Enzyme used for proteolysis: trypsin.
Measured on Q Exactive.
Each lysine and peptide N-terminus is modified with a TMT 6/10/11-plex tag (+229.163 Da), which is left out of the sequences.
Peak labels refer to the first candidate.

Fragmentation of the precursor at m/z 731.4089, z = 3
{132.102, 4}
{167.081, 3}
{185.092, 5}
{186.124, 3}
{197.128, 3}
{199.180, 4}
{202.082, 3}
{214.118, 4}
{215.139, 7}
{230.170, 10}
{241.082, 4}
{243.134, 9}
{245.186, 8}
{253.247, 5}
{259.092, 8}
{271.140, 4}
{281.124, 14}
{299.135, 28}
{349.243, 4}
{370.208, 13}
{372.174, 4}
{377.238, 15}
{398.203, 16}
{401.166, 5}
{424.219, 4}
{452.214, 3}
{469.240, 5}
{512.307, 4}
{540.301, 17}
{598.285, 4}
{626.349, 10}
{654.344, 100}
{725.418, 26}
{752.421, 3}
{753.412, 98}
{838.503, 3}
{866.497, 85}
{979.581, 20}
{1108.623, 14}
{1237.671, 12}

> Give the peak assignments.
132.102 y1, 167.081 PS-H2O internal, 185.092 PS internal, 186.124 NV-CO internal, 202.082 SN internal, 214.118 NV internal, 215.139 IE-CO internal, 230.170 whole tag, 241.082 EE-H2O internal, 243.134 IE internal, 245.186 y2, 259.092 EE internal, 281.124 PSN-H2O internal, 299.135 PSN internal, 349.243 a1, 372.174 IEE internal, 377.238 b1, 398.203 PSNV internal, 469.240 PSNVA internal, 512.307 a2, 540.301 b2, 598.285 PSNVAE internal, 626.349 a3, 654.344 b3, 725.418 a4, 753.412 b4, 838.503 a5, 866.497 b5, 979.581 b6, 1108.623 b7, 1237.671 b8

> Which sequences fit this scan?
FYNVLIEELPSNVAELL (0.99)

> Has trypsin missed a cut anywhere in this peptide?
No missed sites.

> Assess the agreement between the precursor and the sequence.
Using the theoretical m/z of 731.4066, one obtains an error of +3.2 ppm.